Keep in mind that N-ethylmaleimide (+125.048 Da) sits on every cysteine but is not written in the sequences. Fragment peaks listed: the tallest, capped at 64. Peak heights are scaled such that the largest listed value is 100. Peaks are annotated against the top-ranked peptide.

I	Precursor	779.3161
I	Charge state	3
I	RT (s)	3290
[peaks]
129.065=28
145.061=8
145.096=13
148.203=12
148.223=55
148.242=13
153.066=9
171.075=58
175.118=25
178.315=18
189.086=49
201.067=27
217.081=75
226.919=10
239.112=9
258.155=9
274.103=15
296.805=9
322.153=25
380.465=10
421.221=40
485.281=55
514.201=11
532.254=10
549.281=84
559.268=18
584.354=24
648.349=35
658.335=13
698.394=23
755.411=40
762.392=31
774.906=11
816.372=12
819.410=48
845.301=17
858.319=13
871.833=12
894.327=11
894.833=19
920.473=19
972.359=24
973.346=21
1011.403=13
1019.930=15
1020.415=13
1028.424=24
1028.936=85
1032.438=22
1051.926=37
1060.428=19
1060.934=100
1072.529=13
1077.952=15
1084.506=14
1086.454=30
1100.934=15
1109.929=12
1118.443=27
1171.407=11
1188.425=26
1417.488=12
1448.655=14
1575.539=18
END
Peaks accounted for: 175.118 -> y1 +R, 322.153 -> y2 +M(+15.99), 421.221 -> y3 +V, 549.281 -> y4 +Q, 648.349 -> y5 +V, 762.392 -> y6 +N, 819.410 -> y7 +G, 920.473 -> y8 +T, 1060.428 -> y17++, 217.081 -> b2 +TD, 274.103 -> b3 +G, 1188.425 -> b10, 894.327 -> b15++, 258.155 -> y2-CH4SO, 153.066 -> y2-NH3++, 485.281 -> y4-CH4SO, 532.254 -> y4-NH3, 698.394 -> y6-CH4SO, 755.411 -> y7-CH4SO, 1051.926 -> y17-NH3++, 189.086 -> a2, 894.833 -> b15++ M+1
Ranking:
#1 TDGGCEHTFDCTGNVQVM(+15.99)R, probability 0.99
Calculated monoisotopic mass: 2334.9304 Da
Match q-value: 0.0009
Precursor neutral mass: 2334.926 Da

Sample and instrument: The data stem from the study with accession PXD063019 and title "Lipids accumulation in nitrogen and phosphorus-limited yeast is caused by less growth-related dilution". The study's record names Yarrowia lipolytica and Rhodotorula toruloides. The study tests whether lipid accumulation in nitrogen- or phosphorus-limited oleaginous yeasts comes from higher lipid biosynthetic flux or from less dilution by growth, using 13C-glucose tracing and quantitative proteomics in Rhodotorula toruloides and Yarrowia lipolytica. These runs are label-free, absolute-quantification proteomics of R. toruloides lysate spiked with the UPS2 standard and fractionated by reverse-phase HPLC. The sample: strain: IFO0880; material: cells; method: label-free data-dependent acquisition, Orbitrap Fusion Lumos. Digestion of the proteins employed trypsin. Spectra were acquired by HCD fragmentation.